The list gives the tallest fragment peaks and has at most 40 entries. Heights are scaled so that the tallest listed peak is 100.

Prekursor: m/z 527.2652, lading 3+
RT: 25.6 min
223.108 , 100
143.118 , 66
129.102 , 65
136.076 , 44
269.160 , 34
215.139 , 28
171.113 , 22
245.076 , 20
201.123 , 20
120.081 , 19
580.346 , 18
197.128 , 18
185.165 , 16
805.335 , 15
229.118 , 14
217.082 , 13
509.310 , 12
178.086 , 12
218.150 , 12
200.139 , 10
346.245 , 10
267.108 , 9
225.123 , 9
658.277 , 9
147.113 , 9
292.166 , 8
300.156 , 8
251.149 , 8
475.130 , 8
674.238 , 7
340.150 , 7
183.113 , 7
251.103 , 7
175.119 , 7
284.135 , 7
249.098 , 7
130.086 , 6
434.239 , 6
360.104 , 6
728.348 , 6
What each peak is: 129.102 is y1-H2O, 130.086 is y1-NH3, 136.076 is Imm-Y, 143.118 is a2, 147.113 is y1, 171.113 is b2, 200.139 is y2-H2O, 201.123 is y2-NH3, 218.150 is y2, 300.156 is b3, 346.245 is y3, 360.104 is int. DED, 434.239 is int. AYKA, 475.130 is int. DEDD, 509.310 is y4, 580.346 is y5
Suggested sequence: AVELDEDDIAYKAK
Chance of being right: 0.99
Theoretical neutral mass: 1578.7777 Da
Error: -2.5 ppm
Bond coverage: 7 of 13
From protein: Translation machinery associated TMA7 (AA0117_g276, A0A177DSE8)
Position in protein: 21-34
Precursor neutral mass: 1578.774 Da

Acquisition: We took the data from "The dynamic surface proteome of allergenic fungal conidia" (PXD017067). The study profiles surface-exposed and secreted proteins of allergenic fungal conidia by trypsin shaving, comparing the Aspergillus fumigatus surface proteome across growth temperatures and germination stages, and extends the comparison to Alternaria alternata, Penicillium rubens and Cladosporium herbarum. Recorded for this sample: organism: Alternaria alternata; material: resting conidia. Digest: trypsin. Spectrometer: Q Exactive.